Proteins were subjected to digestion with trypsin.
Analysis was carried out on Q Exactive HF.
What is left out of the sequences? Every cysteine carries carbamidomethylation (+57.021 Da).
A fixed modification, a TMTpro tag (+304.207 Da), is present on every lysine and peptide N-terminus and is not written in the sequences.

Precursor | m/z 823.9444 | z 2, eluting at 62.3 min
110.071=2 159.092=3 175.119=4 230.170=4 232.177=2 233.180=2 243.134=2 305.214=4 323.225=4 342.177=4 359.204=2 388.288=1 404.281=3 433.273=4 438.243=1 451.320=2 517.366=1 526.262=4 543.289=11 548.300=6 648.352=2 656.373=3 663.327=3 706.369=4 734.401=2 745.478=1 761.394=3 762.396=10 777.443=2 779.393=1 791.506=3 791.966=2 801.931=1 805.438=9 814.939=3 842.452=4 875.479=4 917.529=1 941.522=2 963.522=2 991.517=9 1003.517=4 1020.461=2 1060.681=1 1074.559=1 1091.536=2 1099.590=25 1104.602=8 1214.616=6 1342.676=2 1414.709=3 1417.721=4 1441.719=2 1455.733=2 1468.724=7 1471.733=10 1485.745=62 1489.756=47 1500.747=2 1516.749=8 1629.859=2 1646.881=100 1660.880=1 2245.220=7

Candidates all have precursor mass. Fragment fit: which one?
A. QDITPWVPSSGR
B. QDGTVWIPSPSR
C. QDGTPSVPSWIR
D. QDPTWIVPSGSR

B, i.e. QDGTVWIPSPSR.

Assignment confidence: confident
Fragment matches:
m/z 1646.881: p
m/z 1099.590: y_10
m/z 543.289: y_5
m/z 805.438: b_5
m/z 991.517: b_6
m/z 1104.602: b_7
m/z 1214.616: y_11
m/z 548.300: b_2
m/z 842.452: y_7
m/z 305.214: tag ion
m/z 342.177: y_3-NH3
m/z 175.119: y_1
m/z 433.273: b_1
m/z 706.369: b_4
m/z 526.262: y_5-NH3
m/z 814.939: p-H2O++
m/z 656.373: y_6
m/z 159.092: immonium W
m/z 963.522: a_6
m/z 941.522: y_8
m/z 1455.733: b_11-NH3
m/z 359.204: y_3
m/z 777.443: a_5